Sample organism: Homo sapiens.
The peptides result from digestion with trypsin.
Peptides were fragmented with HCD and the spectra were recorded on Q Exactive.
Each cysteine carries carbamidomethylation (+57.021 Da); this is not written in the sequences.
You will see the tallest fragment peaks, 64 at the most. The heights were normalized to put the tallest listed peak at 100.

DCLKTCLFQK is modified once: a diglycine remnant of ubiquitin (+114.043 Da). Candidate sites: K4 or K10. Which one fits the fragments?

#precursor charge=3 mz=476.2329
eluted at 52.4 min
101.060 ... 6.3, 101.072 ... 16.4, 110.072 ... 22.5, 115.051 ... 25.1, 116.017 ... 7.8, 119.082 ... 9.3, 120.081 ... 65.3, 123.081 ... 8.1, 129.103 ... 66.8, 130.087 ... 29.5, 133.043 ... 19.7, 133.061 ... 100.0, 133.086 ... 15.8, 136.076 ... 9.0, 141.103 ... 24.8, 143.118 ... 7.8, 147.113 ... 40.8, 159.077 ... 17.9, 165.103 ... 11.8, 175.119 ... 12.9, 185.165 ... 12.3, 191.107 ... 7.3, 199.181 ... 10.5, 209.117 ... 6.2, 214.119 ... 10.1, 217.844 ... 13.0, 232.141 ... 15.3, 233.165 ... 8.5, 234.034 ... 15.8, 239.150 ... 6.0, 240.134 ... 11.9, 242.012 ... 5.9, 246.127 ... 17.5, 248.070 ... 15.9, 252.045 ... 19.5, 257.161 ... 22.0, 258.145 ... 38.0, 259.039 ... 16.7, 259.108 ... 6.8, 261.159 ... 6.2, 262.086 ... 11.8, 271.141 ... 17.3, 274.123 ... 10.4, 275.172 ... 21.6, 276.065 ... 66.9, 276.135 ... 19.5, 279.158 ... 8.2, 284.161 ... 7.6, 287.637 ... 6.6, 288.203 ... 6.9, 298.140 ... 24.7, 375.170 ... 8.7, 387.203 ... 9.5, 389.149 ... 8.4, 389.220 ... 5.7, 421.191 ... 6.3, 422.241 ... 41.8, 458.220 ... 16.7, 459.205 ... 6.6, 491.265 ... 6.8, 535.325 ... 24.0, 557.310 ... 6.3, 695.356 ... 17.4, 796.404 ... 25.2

The ion evidence from y1 at 147.113, y3 at 422.241 and y6 at 796.404 matches a modified K4 and not a modification on K10. The residue carrying it is K4: DCLK[+114.0429]TCLFQK.

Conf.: 99%
What each peak is: 101.072 = Q immonium; 120.081 = F immonium; 129.103 = y1-H2O; 130.087 = y1-NH3; 133.043 = C(cam) immonium; 147.113 = y1; 248.070 = a2; 257.161 = y2-H2O; 258.145 = y2-NH3; 275.172 = y2; 276.065 = b2; 375.170 = internal TCL; 389.149 = b3; 389.220 = internal LFQ; 421.191 = internal CLF; 422.241 = y3; 535.325 = y4; 695.356 = y5; 796.404 = y6